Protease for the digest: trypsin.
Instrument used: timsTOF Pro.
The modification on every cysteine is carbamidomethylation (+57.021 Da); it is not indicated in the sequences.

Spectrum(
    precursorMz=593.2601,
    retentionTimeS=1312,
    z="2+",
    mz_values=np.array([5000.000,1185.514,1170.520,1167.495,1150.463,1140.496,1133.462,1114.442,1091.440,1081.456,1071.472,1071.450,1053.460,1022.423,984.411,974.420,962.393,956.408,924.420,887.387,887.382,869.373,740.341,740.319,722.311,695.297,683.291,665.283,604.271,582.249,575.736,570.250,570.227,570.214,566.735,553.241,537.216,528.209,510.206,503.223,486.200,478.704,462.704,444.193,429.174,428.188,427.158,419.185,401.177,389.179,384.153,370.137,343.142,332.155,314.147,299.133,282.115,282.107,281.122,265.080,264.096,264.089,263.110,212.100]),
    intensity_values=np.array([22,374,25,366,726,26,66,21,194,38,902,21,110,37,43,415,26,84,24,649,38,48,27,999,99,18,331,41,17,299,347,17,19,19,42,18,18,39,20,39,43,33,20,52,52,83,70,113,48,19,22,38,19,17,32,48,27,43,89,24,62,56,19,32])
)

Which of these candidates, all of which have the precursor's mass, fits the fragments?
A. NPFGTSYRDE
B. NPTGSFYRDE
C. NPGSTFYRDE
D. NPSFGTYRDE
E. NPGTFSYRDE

Which one? D, NPSFGTYRDE. b and y ions matched in the spectrum: 6 for A, 6 for B, 6 for C, 12 for D and 6 for E.

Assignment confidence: 0.99
Matched peaks:
| m/z | ion |
|---|---|
| 419.185 | y3 |
| 582.249 | y4 |
| 683.291 | y5 |
| 740.319 | y6 |
| 887.387 | y7 |
| 444.193 | y7++ |
| 974.420 | y8 |
| 1071.472 | y9 |
| 212.100 | b2 |
| 299.133 | b3 |
| 503.223 | b5 |
| 604.271 | b6 |
| 401.177 | y3-H2O |
| 665.283 | y5-H2O |
| 722.311 | y6-H2O |
| 869.373 | y7-H2O |
| 956.408 | y8-H2O |
| 478.704 | y8-H2O++ |
| 1053.460 | y9-H2O |
| 281.122 | b3-H2O |
| 282.107 | b3-NH3 |
| 428.188 | b4-H2O |
| 429.174 | b4-NH3 |
| 486.200 | b5-NH3 |
| 1185.514 | parent |
| 389.179 | int PSFG |